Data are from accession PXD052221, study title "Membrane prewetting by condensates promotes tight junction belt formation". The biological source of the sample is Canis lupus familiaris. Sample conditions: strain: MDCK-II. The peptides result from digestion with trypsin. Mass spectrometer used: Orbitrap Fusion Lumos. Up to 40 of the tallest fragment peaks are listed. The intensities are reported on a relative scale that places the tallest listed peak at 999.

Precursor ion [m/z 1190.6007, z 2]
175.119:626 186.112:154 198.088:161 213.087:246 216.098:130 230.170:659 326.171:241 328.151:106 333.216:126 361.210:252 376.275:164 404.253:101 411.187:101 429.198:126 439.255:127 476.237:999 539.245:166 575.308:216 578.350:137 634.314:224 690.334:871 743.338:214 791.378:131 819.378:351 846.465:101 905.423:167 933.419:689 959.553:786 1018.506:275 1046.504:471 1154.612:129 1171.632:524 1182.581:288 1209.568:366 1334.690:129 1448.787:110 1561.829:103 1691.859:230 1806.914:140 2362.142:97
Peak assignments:
mz,ion
175.119,y1
213.087,int PD
230.170,tag ion
326.171,int PDL
333.216,a1
361.210,b1
439.255,int PDLL
476.237,b2
575.308,b3
634.314,y6
690.334,b4
791.378,a5
819.378,b5
846.465,y8
905.423,a6
933.419,b6
959.553,y9
1018.506,a7
1046.504,b7
1154.612,y11-NH3
1171.632,y11
1209.568,b8
1334.690,y12
1561.829,y14
Interpretation: (tmt)-MDVDENLYPDLLVGSLSDR, near certain, 99%
Modifications: a TMT 6/10/11-plex tag on the N-terminus
Chemical formula: C100[13C]4H167N24[15N]O36S
Theoretical neutral mass: 2379.1831 Da
Measured neutral mass: 2379.187 Da